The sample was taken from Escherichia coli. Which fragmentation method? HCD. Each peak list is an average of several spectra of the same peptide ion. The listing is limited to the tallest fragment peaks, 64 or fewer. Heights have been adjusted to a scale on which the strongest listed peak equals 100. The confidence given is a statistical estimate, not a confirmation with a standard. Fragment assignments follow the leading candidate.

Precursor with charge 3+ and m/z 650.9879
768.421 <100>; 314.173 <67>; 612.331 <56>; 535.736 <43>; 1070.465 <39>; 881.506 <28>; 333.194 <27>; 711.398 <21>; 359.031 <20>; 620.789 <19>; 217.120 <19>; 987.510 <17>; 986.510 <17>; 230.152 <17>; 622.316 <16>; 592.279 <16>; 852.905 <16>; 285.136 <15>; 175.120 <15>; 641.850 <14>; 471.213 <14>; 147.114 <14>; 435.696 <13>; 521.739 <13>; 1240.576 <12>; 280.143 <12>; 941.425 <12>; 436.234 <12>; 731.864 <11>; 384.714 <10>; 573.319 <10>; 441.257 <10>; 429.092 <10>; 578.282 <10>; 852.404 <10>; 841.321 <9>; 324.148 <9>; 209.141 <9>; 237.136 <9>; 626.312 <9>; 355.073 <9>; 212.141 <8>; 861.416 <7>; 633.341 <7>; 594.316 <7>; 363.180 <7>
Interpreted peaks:
147.114 y1
333.194 y2
612.331 y5
711.398 y6
768.421 y7
384.714 y7^2+
881.506 y8
441.257 y8^2+
731.864 y13^2+
861.416 y15^2+
230.152 b2
626.312 b5
435.696 b7^2+
941.425 b8
471.213 b8^2+
1070.465 b9
535.736 b9^2+
592.279 b10^2+
1240.576 b11
620.789 b11^2+
852.404 y15-H2O^2+
852.905 y15-NH3^2+
212.141 b2-H2O
280.143 int AAH
314.173 int AEL
324.148 int HW
Top candidate: TKQMHEDAELGVAAHWK
Estimated confidence: 99%
Theoretical neutral mass: 1949.9418 Da
Cleavages seen: 11 of 16
Species: Escherichia coli
Order not shown by the fragments: T1-K2, Q3-M4, E6-D7, A13-H15